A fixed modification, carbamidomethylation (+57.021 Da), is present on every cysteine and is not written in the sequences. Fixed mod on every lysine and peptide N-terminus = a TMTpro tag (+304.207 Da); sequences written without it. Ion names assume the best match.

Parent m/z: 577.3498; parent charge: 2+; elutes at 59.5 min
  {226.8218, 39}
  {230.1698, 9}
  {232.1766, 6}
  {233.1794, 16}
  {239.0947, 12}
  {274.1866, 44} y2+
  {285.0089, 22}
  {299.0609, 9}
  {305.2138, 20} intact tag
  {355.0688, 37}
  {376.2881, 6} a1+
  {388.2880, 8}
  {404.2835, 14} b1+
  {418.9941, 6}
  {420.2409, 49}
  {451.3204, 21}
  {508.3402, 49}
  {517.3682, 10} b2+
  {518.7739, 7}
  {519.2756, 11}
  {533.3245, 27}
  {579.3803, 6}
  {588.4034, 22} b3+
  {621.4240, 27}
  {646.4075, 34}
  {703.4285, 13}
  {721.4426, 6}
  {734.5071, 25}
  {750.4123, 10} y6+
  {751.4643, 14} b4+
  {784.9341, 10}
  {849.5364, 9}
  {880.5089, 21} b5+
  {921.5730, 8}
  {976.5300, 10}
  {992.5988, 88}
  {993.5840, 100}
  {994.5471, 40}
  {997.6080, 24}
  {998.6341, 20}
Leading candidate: VLAYEVR
Reliability: fair, 65%
Alternative assignments: VIAYEVR, speculative, 30%
I/L variants: identical fragment masses.

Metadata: Cleaved with trypsin. Source instrument: Orbitrap Fusion Lumos.